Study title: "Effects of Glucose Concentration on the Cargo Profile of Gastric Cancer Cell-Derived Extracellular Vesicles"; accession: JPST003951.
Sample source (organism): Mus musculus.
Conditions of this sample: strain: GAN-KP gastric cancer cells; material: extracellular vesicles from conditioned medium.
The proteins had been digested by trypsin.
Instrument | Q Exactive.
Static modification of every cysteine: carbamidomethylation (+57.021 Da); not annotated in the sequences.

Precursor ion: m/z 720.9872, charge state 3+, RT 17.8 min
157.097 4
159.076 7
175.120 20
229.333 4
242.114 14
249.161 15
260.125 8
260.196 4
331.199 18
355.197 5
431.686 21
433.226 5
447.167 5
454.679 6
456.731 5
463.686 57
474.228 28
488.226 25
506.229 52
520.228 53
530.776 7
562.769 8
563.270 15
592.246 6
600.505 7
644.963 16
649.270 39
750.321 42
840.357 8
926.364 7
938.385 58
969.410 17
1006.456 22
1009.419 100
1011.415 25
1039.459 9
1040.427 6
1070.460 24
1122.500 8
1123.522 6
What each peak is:
* 175.120 = y1 +R
* 592.246 = y4 +QCE
* 649.270 = y5 +G
* 750.321 = y6 +T
* 938.385 = y8 +GM
* 1009.419 = y9 +A
* 1122.500 = y10 +I
* 157.097 = b2 +GV
* 926.364 = b8
* 463.686 = b8 2+
* 1039.459 = b9 +L
* 520.228 = b9 2+
* 447.167 = y3-NH3
* 454.679 = b8-H2O 2+
* 159.076 = internal TG
Proposed peptide: GVM(ox)M(ox)HHSNLIAGMTGQCER, confident, 99%
PTMs: oxidation on M3 and oxidation on M4; Theoretical neutral mass: 2159.9333 Da; Share of listed intensity explained: 53%; Backbone bonds with an ion: 9 of 18; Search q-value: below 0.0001; Protein match: Long-chain-fatty-acid--CoA ligase 4 (Acsl4, Q9QUJ7); Order taken from the database: G1-V2, M3-N8, G12-M13, Q16-E18